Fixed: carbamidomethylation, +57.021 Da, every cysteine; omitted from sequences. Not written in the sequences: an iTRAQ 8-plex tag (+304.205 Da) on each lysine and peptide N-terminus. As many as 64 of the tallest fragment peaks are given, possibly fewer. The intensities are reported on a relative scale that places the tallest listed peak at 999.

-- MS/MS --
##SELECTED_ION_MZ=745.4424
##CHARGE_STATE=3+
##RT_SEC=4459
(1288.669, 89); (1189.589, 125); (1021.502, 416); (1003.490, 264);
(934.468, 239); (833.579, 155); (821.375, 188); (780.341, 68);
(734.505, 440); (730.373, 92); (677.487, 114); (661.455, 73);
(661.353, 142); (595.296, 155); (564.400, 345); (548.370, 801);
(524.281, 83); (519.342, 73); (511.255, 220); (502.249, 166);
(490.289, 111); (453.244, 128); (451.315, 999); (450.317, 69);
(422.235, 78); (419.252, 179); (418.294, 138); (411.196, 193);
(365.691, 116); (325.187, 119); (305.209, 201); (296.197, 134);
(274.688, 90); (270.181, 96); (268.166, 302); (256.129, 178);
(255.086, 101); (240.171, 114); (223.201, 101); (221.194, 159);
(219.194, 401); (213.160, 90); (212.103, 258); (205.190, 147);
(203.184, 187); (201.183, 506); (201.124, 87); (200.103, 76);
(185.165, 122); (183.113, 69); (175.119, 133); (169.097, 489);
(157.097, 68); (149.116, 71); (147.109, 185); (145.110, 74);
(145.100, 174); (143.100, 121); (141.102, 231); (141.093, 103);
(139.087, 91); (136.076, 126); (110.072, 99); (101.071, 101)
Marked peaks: 451.315 y1 +K; 564.400 y2 +L; 677.487 y3 +L; 734.505 y4 +G; 833.579 y5 +V; 419.252 b1 +N; 490.289 b2 +A; 661.353 b4 +GN; 821.375 b5 +C; 934.468 b6 +L; 1021.502 b7 +S; 1189.589 b9 +PA; 1288.669 b10 +V; 1003.490 b7-H2O; 256.129 internal SPA; 268.166 internal PAV; 270.181 internal IVG; 305.209 intact tag
Proposed sequence: NAGNCLSPAVIVGLLK (prob. 0.99)
PTMs: only the fixed ones | Calculated mass: 2233.3078 Da | Precursor mass error: -1.1 ppm | Bonds covered: 13 of 15 | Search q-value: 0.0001 | Order not fixed by the main ion series: G3-N4, P8-A9

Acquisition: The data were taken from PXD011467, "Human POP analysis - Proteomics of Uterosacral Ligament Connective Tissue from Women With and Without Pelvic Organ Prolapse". Sample source (organism): Homo sapiens. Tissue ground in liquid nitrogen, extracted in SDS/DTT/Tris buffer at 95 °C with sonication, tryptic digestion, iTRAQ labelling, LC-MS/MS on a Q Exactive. Sample conditions: material: uterosacral ligament connective tissue. Peptides were generated by digestion with trypsin. Spectra were acquired on Q Exactive.